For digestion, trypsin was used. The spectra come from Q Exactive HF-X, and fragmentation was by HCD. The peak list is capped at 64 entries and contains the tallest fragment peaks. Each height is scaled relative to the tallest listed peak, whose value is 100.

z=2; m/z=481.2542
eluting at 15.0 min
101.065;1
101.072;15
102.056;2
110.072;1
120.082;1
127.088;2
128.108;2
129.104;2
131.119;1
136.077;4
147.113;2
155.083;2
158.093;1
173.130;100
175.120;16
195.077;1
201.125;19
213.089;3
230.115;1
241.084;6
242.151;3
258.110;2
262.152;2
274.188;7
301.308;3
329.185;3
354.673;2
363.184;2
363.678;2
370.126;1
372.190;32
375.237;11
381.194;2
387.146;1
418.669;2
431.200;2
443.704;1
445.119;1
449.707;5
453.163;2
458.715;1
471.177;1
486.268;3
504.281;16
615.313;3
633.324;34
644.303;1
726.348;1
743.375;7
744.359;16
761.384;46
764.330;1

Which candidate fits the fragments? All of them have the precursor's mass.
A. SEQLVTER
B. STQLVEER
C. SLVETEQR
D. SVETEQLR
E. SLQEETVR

Option E, SLQEETVR.

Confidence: 0.99
Matched peaks: 173.13 (a2), 761.38 (y6), 633.32 (y5), 372.19 (y6-H2O²⁺), 201.13 (b2), 744.36 (y6-NH3), 504.28 (y4), 175.12 (y1), 101.07 (immonium Q), 375.24 (y3), 743.38 (y6-H2O), 274.19 (y2), 486.27 (y4-H2O), 615.31 (y5-H2O), 242.15 (int. LQ), 329.19 (b3), 381.19 (y6²⁺), 102.06 (immonium E), 258.11 (int. QE), 158.09 (y1-NH3), 230.12 (int. QE-CO)